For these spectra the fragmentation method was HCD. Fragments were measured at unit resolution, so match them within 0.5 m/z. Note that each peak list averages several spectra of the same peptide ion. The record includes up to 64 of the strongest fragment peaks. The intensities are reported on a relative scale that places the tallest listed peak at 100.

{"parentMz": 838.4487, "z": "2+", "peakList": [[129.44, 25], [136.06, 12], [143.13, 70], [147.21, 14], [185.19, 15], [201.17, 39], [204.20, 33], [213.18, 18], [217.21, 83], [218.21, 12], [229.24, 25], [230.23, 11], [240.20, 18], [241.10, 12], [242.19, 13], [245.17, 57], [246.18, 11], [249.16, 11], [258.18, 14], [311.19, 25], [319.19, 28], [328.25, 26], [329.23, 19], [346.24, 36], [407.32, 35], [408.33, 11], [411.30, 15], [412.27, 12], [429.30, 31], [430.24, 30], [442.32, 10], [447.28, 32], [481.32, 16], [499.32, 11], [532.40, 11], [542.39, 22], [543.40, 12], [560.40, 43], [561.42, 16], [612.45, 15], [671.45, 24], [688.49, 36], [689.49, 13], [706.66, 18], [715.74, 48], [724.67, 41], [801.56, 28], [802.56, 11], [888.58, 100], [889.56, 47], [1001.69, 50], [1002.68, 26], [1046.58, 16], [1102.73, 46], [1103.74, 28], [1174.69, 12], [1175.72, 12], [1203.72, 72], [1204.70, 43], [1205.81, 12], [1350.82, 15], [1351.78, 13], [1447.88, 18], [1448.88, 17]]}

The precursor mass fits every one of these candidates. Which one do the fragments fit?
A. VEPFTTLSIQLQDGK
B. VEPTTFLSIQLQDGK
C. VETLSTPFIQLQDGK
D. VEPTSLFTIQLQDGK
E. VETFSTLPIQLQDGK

Final answer: A, VEPFTTLSIQLQDGK. Ion matches (b and y): 15 for A, 13 for B, 10 for C, 11 for D and 10 for E.

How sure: almost certain, 99%
Peak assignments:
147.21: y1
201.17: a2
204.20: y2
229.24: b2
319.19: y3
429.30: y4-H2O
447.28: y4
542.39: y5-H2O
560.40: y5
561.42: y5 isotope
671.45: y6-NH3
688.49: y6
689.49: y6 isotope
724.67: y13++
801.56: y7
802.56: y7 isotope
888.58: y8
889.56: y8 isotope
1001.69: y9
1002.68: y9 isotope
1102.73: y10
1103.74: y10 isotope
1203.72: y11
1204.70: y11 isotope
1350.82: y12
1351.78: y12 isotope
1447.88: y13
1448.88: y13 isotope